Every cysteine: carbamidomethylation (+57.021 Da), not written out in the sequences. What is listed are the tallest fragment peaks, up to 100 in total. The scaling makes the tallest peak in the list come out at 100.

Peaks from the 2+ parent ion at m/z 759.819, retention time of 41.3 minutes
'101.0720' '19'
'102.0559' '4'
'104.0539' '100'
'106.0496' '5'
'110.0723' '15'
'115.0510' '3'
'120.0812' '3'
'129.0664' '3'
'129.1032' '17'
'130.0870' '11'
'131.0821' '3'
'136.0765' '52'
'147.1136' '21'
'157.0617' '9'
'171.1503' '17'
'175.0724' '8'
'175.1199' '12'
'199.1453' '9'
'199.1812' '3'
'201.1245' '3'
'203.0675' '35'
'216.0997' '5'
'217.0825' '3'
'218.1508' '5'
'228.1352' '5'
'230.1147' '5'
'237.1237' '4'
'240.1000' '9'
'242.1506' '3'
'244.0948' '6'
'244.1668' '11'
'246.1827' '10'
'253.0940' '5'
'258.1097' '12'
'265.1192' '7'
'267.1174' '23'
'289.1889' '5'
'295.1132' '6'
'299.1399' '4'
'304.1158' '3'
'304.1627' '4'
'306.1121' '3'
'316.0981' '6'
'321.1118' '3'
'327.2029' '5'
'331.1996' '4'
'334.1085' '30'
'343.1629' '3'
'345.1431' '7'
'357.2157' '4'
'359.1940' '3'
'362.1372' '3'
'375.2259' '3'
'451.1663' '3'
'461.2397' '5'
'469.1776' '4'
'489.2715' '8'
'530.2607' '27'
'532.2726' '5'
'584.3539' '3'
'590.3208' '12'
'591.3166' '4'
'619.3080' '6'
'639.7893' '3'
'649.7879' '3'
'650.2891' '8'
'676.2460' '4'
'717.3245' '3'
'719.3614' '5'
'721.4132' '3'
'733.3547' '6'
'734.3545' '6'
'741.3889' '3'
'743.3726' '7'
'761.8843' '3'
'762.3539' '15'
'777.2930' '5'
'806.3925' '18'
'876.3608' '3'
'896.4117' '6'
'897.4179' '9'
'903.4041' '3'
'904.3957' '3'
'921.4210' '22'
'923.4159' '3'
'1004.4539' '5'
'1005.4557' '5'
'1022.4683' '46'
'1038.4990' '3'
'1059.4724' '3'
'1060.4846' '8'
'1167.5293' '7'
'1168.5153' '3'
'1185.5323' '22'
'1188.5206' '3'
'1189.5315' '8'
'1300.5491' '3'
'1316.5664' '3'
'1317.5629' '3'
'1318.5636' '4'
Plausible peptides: {"SDMYTDSETNEVK": 0.99}
Modifications: none | Monoisotopic mass: 1517.6192 Da | Intensity explained: 60% | Cleavages seen: 11 of 12 | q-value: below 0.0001 | From protein: Mitochondrial peculiar membrane protein 1 (CAALFM_CR03120WA, A0A1D8PSE0) | Organism: Candida albicans | Order not fixed by the main ion series: S1-D2
Ions assigned: immonium E = 102.0559, immonium M = 104.0539, y1-H2O = 129.1032, y1-NH3 = 130.0870, immonium Y = 136.0765, y1 = 147.1136, a2 = 175.0724, b2 = 203.0675, int. TN = 216.0997, int. TD = 217.0825, int. YT-CO = 237.1237, int. NE = 244.0948, y2 = 246.1827, int. YT = 265.1192, int. MY-CO = 267.1174, int. MY = 295.1132, int. TDS = 304.1158, a3 = 306.1121, b3-H2O = 316.0981, b3 = 334.1085, int. NEV = 343.1629, int. ETN = 345.1431, y3-H2O = 357.2157, y3 = 375.2259, y4 = 489.2715, y5 = 590.3208, y11-H2O^2 = 649.7879, y6 = 719.3614, y7 = 806.3925, y8-H2O = 903.4041, y8-NH3 = 904.3957, y8 = 921.4210, y9-H2O = 1004.4539, y9-H2O isotope = 1005.4557, y9 = 1022.4683, y10-H2O = 1167.5293, y10-NH3 = 1168.5153, y10 = 1185.5323, y11 = 1316.5664, y11 isotope = 1317.5629, y11 2nd isotope = 1318.5636

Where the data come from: The sample was taken from Candida albicans. Recorded for this sample: material: isolated mitochondria; extract: FASP trypsin digest. Enzyme: trypsin. The instrument was LTQ Orbitrap Elite, and the fragmentation method was HCD.